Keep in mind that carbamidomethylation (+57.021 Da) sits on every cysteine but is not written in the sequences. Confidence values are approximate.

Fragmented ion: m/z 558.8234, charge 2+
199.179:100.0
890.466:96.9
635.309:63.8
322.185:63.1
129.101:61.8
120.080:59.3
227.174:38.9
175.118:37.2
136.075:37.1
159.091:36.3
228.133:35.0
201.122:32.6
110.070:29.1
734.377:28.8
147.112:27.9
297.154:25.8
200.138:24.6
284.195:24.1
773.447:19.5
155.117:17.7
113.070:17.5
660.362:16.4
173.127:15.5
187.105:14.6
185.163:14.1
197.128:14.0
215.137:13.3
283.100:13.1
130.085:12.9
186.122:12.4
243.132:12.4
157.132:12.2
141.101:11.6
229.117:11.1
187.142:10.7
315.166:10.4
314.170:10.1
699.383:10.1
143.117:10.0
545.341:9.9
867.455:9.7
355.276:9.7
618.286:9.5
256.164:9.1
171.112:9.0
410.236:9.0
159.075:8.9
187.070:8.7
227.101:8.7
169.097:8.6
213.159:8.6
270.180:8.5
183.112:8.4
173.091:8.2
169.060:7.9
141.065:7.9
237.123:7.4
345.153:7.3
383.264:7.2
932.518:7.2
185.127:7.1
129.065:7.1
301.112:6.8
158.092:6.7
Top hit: LIGVVPTDFR, 99%
Mods: none
Backbone bonds with an ion: 6 of 9
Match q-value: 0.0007
Interpreted peaks: [(175.118, "y(1) +R"), (322.185, "y(2) +F"), (635.309, "y(5) +PTD"), (734.377, "y(6) +V"), (890.466, "y(8) +GV"), (227.174, "b(2) +LI"), (284.195, "b(3) +G"), (383.264, "b(4) +V"), (158.092, "y(1)-NH3"), (618.286, "y(5)-NH3"), (199.179, "a(2)"), (143.117, "int(IG-CO)"), (171.112, "int(IG)"), (197.128, "int(VP)"), (256.164, "int(GVV)"), (270.180, "int(IGV)"), (120.080, "immonium F")]

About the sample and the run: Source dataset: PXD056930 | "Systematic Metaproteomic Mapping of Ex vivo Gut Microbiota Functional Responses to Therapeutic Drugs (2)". The study tests how 312 therapeutic compounds affect the metaproteomes of six ex vivo cultured human gut microbiota, looking at functional redundancy and antimicrobial resistance proteins. This deposit holds two label-free runs from the drug-screen plates. Experimental condition: organism: human gut metagenome; material: feces (ex vivo cultured gut microbiota). The digest was prepared with trypsin. The measurements used Orbitrap Exploris 480 as the mass spectrometer and HCD for fragmentation.